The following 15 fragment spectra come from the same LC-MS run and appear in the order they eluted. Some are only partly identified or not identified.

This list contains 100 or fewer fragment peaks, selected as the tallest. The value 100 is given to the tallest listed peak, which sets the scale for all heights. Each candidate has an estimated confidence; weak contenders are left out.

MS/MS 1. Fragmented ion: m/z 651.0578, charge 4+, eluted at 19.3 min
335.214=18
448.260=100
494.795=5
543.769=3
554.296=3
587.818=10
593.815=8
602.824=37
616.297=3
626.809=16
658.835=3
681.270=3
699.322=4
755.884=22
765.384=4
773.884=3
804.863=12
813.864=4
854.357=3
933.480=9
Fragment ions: 335.214 -> y5^2; 448.260 -> y7^2; 554.296 -> y9^2; 804.863 -> b14-98^2
Peptide call: SRS(+79.97)PITTNHRPS(+79.97)PDPEQRPLR
ID confidence: long shot
Runners-up: S(+79.97)RSPITTNHRPS(+79.97)PDPEQRPLR (long shot); S(+79.97)RS(+79.97)PITTNHRPSPDPEQRPLR (long shot)
The site of the modification is ambiguous.

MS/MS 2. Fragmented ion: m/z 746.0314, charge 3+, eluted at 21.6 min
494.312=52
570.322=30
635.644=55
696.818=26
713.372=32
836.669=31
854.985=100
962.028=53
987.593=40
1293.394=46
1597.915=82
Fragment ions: 987.593 -> y9; 494.312 -> y9^2; 854.985 -> y17^2; 713.372 -> precursor-98^3
Peptide call: SESGS(+79.97)PSAGGHSKPPHSPLVLK
ID confidence: long shot
Runners-up: S(+79.97)ESGSPSAGGHSKPPHSPLVLK (long shot); SES(+79.97)GSPSAGGHSKPPHSPLVLK (long shot)
The site of the modification is ambiguous.

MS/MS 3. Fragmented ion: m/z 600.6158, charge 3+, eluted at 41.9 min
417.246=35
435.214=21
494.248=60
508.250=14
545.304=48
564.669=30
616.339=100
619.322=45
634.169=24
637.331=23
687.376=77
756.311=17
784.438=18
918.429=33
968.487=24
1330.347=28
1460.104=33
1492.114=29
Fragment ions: 417.246 -> y3; 545.304 -> y4; 616.339 -> y5; 687.376 -> y6; 784.438 -> y7; 637.331 -> b6; 968.487 -> y9-98; 619.322 -> b6-18; 918.429 -> b9-98; 508.250 -> b10-98^2
Peptide call: (+42.01)-AALHTTPDS(+79.97)PAAQLER
ID confidence: very likely
Calculated mass: 1798.8251 Da
Residues whose order the peaks leave open: A1-T6, P7-S9, L14-R16

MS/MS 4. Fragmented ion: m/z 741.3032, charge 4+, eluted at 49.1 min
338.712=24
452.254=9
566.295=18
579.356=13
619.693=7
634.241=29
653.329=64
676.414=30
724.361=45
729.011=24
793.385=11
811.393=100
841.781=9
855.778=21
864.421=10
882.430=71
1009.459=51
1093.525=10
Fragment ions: 452.254 -> y4; 566.295 -> y6; 653.329 -> y7; 724.361 -> y8; 811.393 -> y9; 882.430 -> y10; 855.778 -> b15^2; 793.385 -> y9-18; 864.421 -> y10-18
Peptide call: DSQDAS(+79.97)AEQSDHDDEVASLASASGGFGTK
ID confidence: long shot
Runners-up: DS(+79.97)QDASAEQSDHDDEVASLASASGGFGTK (long shot); DSQDASAEQS(+79.97)DHDDEVASLASASGGFGTK (long shot); DSQDASAEQSDHDDEVAS(+79.97)LASASGGFGTK (long shot)
The site of the modification is ambiguous.

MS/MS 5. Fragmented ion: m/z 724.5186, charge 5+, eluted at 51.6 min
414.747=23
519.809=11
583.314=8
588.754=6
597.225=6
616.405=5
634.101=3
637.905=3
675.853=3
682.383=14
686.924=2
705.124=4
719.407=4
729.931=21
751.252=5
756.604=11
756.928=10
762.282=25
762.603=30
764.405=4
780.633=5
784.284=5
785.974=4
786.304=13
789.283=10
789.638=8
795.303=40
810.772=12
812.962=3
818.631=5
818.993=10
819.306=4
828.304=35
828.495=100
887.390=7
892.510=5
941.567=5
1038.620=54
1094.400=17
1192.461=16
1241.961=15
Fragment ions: 616.405 -> y5; 828.495 -> y7; 414.747 -> y7^2; 941.567 -> y8; 1038.620 -> y9; 519.809 -> y9^2; 597.225 -> b5; 762.603 -> b21^3; 810.772 -> b16-98^2; 1094.400 -> b21-98^2; 1192.461 -> b23-98^2; 583.314 -> int(PDKIE); 682.383 -> int(PDKIEV)
Peptide call: NHETDGGS(+79.97)AHGDDDDDGPHFEPVVPLPDKIEVK
ID confidence: very likely
Runners-up: NHET(+79.97)DGGSAHGDDDDDGPHFEPVVPLPDKIEVK (long shot)
The site of the modification is ambiguous.
Calculated mass: 3617.5584 Da
Residues whose order the peaks leave open: N1-D5, G6-E21, P22-V24, P27-D28, K29-K33

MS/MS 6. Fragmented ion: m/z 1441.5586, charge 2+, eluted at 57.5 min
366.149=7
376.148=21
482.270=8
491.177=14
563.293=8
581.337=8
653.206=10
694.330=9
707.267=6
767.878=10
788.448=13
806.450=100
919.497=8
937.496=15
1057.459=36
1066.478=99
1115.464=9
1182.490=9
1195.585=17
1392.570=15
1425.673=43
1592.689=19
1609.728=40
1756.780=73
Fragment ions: 482.270 -> y4; 581.337 -> y5; 806.450 -> y7; 937.496 -> y8; 1195.585 -> y10; 1425.673 -> y12; 1115.464 -> y18^2; 653.206 -> b6; 788.448 -> y7-18; 919.497 -> y8-18; 1609.728 -> y14-98; 1756.780 -> y15-98; 1066.478 -> y18-98^2; 1392.570 -> precursor-98^2; 491.177 -> int(DPYD); 563.293 -> int(PQVHT)
Peptide call: DGDSYDPYDFS(+79.97)DTEEEMPQVHTPK
ID confidence: very likely
Calculated mass: 2881.0950 Da
Residues whose order the peaks leave open: D1-D6, P7-D12, T13-E14, P18-Q19, H21-K24

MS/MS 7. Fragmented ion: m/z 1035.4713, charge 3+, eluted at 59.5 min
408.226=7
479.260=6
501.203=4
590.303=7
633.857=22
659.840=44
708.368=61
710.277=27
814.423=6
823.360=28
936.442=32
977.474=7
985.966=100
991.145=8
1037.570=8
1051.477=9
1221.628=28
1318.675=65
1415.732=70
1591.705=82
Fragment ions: 408.226 -> y3; 479.260 -> y4; 1221.628 -> y11; 1318.675 -> y12; 659.840 -> y12^2; 1415.732 -> y13; 708.368 -> y13^2; 710.277 -> b6; 823.360 -> b7; 936.442 -> b8; 1051.477 -> b9; 590.303 -> y5-17; 1591.705 -> b14-98
Peptide call: HEDEQALLDQNS(+79.97)QTPPPSPFSVQAFNK
ID confidence: likely
Runners-up: HEDEQALLDQNSQT(+79.97)PPPSPFSVQAFNK (long shot)
The site of the modification is ambiguous.

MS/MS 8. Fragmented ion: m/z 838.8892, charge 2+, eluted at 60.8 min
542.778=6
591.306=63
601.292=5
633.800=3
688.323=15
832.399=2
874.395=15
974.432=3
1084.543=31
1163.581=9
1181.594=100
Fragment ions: 601.292 -> y5; 688.323 -> y6; 874.395 -> y7; 1084.543 -> y9; 542.778 -> y9^2; 1181.594 -> y10; 591.306 -> y10^2; 1163.581 -> y10-18
Peptide call: NTS(+79.97)LPPLWSPEAER
ID confidence: toss-up
Runners-up: NT(+79.97)SLPPLWSPEAER (long shot)
The site of the modification is ambiguous.

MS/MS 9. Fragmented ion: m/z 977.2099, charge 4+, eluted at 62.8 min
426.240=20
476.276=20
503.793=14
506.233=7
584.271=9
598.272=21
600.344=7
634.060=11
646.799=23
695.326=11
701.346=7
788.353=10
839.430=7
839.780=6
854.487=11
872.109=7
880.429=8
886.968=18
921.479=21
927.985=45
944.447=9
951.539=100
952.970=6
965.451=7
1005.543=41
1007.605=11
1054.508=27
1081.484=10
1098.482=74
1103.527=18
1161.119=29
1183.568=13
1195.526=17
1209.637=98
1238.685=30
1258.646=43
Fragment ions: 426.240 -> y4; 854.487 -> y8; 951.539 -> y9; 476.276 -> y9^2; 1238.685 -> y12; 886.968 -> y17^2; 1054.508 -> y20^2; 1258.646 -> y24^2; 839.430 -> y24^3; 788.353 -> b7; 921.479 -> y18-98^2; 1005.543 -> y20-98^2; 1161.119 -> y23-98^2; 1209.637 -> y24-98^2; 506.233 -> b10-18^2; 1098.482 -> b11-98; 1195.526 -> b12-98; 598.272 -> b12-98^2; 646.799 -> b13-98^2; 695.326 -> b14-98^2
Peptide call: SDNSDIRPSGS(+79.97)PPPPTLPAS(+79.97)PSNHVSSLPPFIAPPGR
ID confidence: toss-up
Runners-up: SDNSDIRPS(+79.97)GSPPPPTLPAS(+79.97)PSNHVSSLPPFIAPPGR (long shot); S(+79.97)DNSDIRPSGSPPPPTLPAS(+79.97)PSNHVSSLPPFIAPPGR (long shot)
The site of the modification is ambiguous.

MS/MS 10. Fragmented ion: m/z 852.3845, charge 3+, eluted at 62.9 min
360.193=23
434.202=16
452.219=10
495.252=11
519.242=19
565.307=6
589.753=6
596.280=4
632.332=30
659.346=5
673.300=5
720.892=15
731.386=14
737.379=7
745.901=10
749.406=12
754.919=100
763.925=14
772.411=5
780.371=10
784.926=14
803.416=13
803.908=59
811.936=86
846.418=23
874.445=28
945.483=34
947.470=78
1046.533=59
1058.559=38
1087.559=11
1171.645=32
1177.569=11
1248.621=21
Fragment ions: 519.242 -> y4; 632.332 -> y5; 731.386 -> y6; 846.418 -> y7; 947.470 -> y8; 1046.533 -> y9; 1177.569 -> y10; 1248.621 -> y11; 360.193 -> b3
Peptide call: M(+15.99)VIQGPSS(+79.97)PQGEAMVTDVLEDQK
ID confidence: likely
Runners-up: M(+15.99)VIQGPS(+79.97)SPQGEAMVTDVLEDQK (long shot)
The site of the modification is ambiguous.

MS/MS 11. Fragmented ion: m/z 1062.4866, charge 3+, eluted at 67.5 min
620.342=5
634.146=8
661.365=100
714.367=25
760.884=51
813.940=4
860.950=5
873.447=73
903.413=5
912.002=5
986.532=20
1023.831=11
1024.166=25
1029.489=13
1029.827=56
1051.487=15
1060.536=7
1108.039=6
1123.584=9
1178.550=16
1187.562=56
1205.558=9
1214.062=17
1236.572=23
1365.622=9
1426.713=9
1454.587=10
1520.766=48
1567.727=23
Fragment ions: 661.365 -> y5; 873.447 -> y7; 986.532 -> y8; 1123.584 -> y9; 1520.766 -> y12; 760.884 -> y12^2; 860.950 -> y14^2; 714.367 -> b6; 1187.562 -> y21-98^2; 1567.727 -> b15-98; 1051.487 -> b19-98^2; 1214.062 -> b22-98^2; 1029.827 -> precursor-98^3
Peptide call: VKLEEDPDGEEGS(+79.97)SIPWNHLPDPEIFR
ID confidence: toss-up
Runners-up: VKLEEDPDGEEGSS(+79.97)IPWNHLPDPEIFR (long shot)
The site of the modification is ambiguous.

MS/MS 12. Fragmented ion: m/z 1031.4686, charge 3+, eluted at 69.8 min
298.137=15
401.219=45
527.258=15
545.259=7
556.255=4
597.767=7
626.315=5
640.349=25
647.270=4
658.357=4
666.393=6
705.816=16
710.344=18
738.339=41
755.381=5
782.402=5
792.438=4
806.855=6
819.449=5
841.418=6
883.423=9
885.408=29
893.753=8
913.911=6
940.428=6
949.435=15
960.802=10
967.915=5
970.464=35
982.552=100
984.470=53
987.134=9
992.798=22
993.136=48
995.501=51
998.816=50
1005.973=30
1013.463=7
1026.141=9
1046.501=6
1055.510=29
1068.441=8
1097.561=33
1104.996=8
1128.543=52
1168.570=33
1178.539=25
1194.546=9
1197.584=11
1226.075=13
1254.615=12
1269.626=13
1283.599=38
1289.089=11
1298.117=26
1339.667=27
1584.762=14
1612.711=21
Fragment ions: 401.219 -> y3; 1068.441 -> y9; 738.339 -> b7; 885.408 -> b8; 984.470 -> b9; 1097.561 -> b10; 1269.626 -> b12; 1584.762 -> b15; 527.258 -> y5-98; 640.349 -> y6-98; 755.381 -> y7-98; 883.423 -> y8-98; 970.464 -> y9-98; 1194.546 -> y11-98; 705.816 -> y13-98^2; 1612.711 -> y15-98; 806.855 -> y15-98^2; 913.911 -> y17-98^2; 949.435 -> y18-98^2; 1005.973 -> y19-98^2; 1055.510 -> y20-98^2; 1197.584 -> y22-98^2; 1283.599 -> y24-98^2; 298.137 -> b3-18; 626.315 -> b12-18^2; 1226.075 -> b23-17^2; 710.344 -> a7; 998.816 -> precursor-98^3
Peptide call: DSLLDGHFVLATLSDTDSHSQDLGS(+79.97)PER
ID confidence: near certain
Calculated mass: 3091.3772 Da
Residues whose order the peaks leave open: D1-H7, A11-T12, L13-D15, T16-H19, S20-S25, P26-R28

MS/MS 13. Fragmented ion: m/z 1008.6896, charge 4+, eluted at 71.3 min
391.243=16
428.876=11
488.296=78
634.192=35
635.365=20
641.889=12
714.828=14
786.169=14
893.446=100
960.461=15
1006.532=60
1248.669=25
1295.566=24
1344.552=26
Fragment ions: 391.243 -> y3; 488.296 -> y4; 635.365 -> y5; 893.446 -> y7; 1006.532 -> y8
Peptide call: NASAS(+79.97)FQELEDKKELS(+79.97)EESEDEELQLEEFPMLK
ID confidence: long shot
Runners-up: NASAS(+79.97)FQELEDKKELSEES(+79.97)EDEELQLEEFPMLK (long shot); NAS(+79.97)ASFQELEDKKELS(+79.97)EESEDEELQLEEFPMLK (long shot); NAS(+79.97)ASFQELEDKKELSEES(+79.97)EDEELQLEEFPMLK (long shot)
The site of the modification is ambiguous.

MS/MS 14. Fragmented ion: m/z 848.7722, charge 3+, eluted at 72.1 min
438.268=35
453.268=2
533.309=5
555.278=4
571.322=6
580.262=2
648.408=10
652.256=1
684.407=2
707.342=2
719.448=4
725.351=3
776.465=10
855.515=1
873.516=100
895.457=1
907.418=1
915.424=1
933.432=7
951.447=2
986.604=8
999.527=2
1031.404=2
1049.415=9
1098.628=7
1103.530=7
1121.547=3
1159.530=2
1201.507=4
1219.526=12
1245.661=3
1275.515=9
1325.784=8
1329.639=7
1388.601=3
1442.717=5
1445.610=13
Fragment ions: 438.268 -> y4; 648.408 -> y6; 719.448 -> y7; 776.465 -> y8; 873.516 -> y9; 986.604 -> y10; 1325.784 -> y13; 1219.526 -> b12; 1445.610 -> b14; 895.457 -> b10-98; 1121.547 -> b12-98; 1201.507 -> b12-18; 453.268 -> int(PELL); 533.309 -> int(PGAPLP); 555.278 -> int(PLATGD)
Peptide call: GIPLATGDTS(+79.97)PEPELLPGAPLPPPK
ID confidence: likely
Runners-up: GIPLATGDT(+79.97)SPEPELLPGAPLPPPK (long shot); GIPLAT(+79.97)GDTSPEPELLPGAPLPPPK (long shot)
The site of the modification is ambiguous.

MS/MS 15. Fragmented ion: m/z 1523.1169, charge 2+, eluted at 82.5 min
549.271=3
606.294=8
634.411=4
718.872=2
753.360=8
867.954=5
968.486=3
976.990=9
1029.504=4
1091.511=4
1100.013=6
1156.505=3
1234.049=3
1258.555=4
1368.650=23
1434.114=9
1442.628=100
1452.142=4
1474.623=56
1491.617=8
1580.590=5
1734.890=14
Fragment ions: 549.271 -> y4; 606.294 -> y5; 753.360 -> y6; 1029.504 -> y8; 1368.650 -> y11; 1734.890 -> y14; 867.954 -> y14^2; 976.990 -> y16^2; 1100.013 -> y18^2; 968.486 -> y16-17^2; 1091.511 -> y18-17^2
Peptide call: (+42.01)-MEDS(+79.97)M(+15.99)DMDMSPLRPQNYLFGC(+57.02)ELK
ID confidence: toss-up
Runners-up: (+42.01)-M(+15.99)EDS(+79.97)MDMDMSPLRPQNYLFGC(+57.02)ELK (long shot); (+42.01)-MEDS(+79.97)MDM(+15.99)DMSPLRPQNYLFGC(+57.02)ELK (long shot)
The site of the modification is ambiguous.

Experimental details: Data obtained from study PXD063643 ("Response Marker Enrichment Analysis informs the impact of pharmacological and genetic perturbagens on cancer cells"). The sample comes from Homo sapiens. This study builds and validates an enrichment method, Response Marker Enrichment Analysis, for inferring the effects of drugs on cancer cells from proteomics data. In this phosphoproteomics set, three acute myeloid leukaemia cell lines (P31/FUJ, MV4-11, HL-60) were treated with cytarabine for 2, 6 or 24 hours or left as controls, in triplicate, to build compound activity marker signatures. Sample conditions: strain: HL-60; material: acute myeloid leukaemia cell line cells; health: acute myeloid leukaemia; extract: phosphopeptide enrichment (TiO2). enzyme=trypsin. Instrument = Q Exactive.